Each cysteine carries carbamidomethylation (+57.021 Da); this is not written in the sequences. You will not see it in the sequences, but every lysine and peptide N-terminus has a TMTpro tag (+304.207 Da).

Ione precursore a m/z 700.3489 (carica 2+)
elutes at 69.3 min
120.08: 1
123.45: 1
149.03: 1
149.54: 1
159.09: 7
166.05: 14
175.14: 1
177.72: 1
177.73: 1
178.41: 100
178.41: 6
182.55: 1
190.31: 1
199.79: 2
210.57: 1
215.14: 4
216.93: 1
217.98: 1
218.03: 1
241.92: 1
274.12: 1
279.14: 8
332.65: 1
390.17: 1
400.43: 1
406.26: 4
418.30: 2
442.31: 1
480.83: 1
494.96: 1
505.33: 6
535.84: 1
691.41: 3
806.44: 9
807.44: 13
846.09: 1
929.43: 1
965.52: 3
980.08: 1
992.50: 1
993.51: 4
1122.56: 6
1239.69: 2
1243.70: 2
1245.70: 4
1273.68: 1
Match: TVWDWELM(+15.99) (prob. 99%)
Calculated mass: 1398.6814 Da; Bond coverage: 6 of 7; Protein: Endoplasmin (HSP90B1, P14625); Position in protein: 329-336; Taxon: Homo sapiens; Observed mass: 1398.683 Da
Peak assignments: 159.09 Imm-W | 166.05 y1 | 215.14 y2-CH4SO | 279.14 y2 | 390.17 y3-H2O | 406.26 b1 | 505.33 b2 | 691.41 b3 | 806.44 b4

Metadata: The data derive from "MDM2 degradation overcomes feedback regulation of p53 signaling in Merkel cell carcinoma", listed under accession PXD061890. The sample was obtained from Homo sapiens. The sample was digested using trypsin. The instrument in this experiment was Orbitrap Fusion Lumos; ions were fragmented by HCD.